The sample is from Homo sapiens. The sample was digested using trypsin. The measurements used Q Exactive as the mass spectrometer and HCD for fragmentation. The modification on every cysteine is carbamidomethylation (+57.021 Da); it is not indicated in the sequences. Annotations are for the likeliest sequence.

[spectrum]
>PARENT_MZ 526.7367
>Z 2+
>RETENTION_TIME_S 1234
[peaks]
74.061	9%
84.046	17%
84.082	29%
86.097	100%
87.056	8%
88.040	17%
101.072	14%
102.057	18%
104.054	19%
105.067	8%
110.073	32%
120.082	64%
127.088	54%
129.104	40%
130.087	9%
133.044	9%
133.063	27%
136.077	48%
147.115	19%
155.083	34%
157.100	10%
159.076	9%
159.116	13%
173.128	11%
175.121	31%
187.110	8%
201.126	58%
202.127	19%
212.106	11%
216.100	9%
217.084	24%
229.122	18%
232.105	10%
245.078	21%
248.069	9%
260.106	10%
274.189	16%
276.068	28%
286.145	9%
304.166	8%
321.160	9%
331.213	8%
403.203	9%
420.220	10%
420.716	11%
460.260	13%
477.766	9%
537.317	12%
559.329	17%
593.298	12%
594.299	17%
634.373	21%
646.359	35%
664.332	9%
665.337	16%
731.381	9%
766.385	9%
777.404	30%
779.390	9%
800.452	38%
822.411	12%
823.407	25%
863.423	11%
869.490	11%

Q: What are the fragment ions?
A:
84.05: imm. E-18
88.04: a1
102.06: imm. E
104.05: imm. M
133.04: imm. C(cam)
175.12: y1
248.07: a2
276.07: b2
331.21: y3
460.26: y4
559.33: y5
646.36: y6
777.40: y7

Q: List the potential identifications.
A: DCMSVEVGR (confidence 99%)

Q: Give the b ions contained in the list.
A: b2.

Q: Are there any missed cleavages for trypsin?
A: Missed cleavages: none.